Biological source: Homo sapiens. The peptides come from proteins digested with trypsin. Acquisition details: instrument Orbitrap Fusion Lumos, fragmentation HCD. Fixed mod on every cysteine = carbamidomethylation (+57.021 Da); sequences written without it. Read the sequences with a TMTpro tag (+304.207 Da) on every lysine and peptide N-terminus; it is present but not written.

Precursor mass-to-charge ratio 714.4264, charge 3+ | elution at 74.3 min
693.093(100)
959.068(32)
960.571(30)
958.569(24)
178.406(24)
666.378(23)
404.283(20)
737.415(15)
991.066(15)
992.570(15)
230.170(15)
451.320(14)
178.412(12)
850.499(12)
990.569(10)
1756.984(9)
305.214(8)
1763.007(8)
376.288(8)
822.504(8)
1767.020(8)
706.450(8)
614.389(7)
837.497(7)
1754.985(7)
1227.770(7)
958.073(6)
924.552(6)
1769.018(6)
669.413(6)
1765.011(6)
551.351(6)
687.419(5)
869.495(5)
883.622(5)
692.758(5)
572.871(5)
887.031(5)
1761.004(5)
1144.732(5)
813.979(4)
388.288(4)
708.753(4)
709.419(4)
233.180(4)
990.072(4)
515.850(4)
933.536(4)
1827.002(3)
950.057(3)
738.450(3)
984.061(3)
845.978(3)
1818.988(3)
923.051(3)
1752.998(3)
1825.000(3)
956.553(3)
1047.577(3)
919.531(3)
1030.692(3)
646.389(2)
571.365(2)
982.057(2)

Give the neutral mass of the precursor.
The calculation (m/z − 1.00728) × 3 returns 2140.257 Da.

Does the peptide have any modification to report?
Yes, it is modified: oxidation on M6.

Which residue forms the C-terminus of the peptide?
Lysine (K).

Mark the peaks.
451.32 y_1, 883.62 y_2, 1030.69 y_3, 515.85 y_3++, 1144.73 y_4, 572.87 y_4++, 646.39 y_5++, 738.45 y_7++, 869.50 y_9++, 404.28 b_1, 551.35 b_2, 666.38 b_3, 737.42 b_4, 850.50 b_5, 845.98 b_9++, 1227.77 y_5-CH4SO, 614.39 y_5-CH4SO++, 706.45 y_7-CH4SO++, 837.50 y_9-CH4SO++, 933.54 b_6-CH4SO, 1047.58 b_7-CH4SO, 376.29 a_1, 709.42 a_4, 822.50 a_5, 693.09 precursor-CH4SO+++, 708.75 precursor-NH3+++, 305.21 tag ion

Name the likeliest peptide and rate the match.
* VFDAIM(+15.99)NFKK	0.99

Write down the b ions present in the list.
b1, b2, b3, b4, b5 and b9.

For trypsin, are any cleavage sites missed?
Count: 1. Location: after K9.

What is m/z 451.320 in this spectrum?
At m/z 451.320 the ion is y_1, which denotes the last residue (K), charge 1+.

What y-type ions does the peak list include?
y1, y2, y3, y4, y5, y7 and y9.